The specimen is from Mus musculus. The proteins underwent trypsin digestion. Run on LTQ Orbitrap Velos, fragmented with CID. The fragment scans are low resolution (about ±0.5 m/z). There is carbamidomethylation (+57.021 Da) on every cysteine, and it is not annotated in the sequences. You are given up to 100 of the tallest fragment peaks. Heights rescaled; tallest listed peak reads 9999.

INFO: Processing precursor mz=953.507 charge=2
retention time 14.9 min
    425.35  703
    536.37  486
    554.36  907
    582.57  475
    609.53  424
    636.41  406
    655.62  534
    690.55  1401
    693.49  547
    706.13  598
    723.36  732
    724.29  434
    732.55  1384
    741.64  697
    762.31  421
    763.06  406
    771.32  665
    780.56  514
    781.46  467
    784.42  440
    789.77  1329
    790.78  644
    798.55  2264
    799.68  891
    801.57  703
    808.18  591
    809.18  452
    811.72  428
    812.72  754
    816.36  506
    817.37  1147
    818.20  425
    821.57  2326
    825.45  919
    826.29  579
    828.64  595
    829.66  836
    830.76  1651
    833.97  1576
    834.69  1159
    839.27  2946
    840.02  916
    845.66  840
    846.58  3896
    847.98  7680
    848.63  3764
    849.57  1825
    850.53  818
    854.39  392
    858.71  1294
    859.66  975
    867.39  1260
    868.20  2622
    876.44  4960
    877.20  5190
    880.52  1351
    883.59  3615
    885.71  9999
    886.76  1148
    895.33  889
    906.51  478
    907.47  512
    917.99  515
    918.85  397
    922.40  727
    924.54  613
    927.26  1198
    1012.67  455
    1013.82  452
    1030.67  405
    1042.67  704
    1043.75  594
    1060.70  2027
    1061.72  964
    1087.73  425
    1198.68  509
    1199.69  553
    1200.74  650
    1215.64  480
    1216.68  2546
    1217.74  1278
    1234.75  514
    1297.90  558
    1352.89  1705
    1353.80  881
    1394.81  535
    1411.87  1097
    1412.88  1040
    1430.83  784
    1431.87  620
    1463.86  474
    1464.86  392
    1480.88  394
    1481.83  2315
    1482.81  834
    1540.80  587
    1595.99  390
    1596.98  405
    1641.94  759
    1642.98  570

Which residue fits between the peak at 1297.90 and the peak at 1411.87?
The observed gap, 113.97, agrees with the residue mass of asparagine (N), 114.04.

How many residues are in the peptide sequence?
17 residues.

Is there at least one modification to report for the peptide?
Yes. Modification(s): a heavy SILAC label on K1, a heavy SILAC label on R7, a heavy SILAC label on K12 and a heavy SILAC label on K17.

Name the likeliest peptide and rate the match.
#1 K(+8)QTENAR(+10)PSGEK(+8)ENVGK(+8) - very strong, 99%

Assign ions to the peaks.
m/z 885.71: y16 2+
m/z 847.98: b15 2+
m/z 876.44: y8
m/z 846.58: b7
m/z 1216.68: b11
m/z 821.57: y15 2+
m/z 1481.83: b13
m/z 798.55: b14 2+
m/z 1060.70: y10
m/z 1352.89: b12
m/z 690.55: y6
m/z 1217.74: b11 13C
m/z 1411.87: y13
m/z 1412.88: y13 13C
m/z 1061.72: y10 13C
m/z 554.36: y5
m/z 1353.80: b12 13C
m/z 829.66: b7-NH3
m/z 1482.81: b13 13C
m/z 1641.94: y15
m/z 1042.67: y10-H2O
m/z 425.35: y4
m/z 801.57: y7-H2O
m/z 828.64: b7-H2O
m/z 1043.75: y10-H2O 13C
m/z 1540.80: y14
m/z 1642.98: y15 13C
m/z 1297.90: y12
m/z 1199.69: b11-NH3
m/z 1394.81: y13-NH3
m/z 1198.68: b11-H2O
m/z 536.37: y5-H2O
m/z 1463.86: b13-H2O
m/z 1012.67: b9-H2O
m/z 1087.73: b10
m/z 609.53: b5
m/z 1030.67: b9
m/z 1596.98: b14 13C
m/z 1595.99: b14

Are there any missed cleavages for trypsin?
The peptide contains none.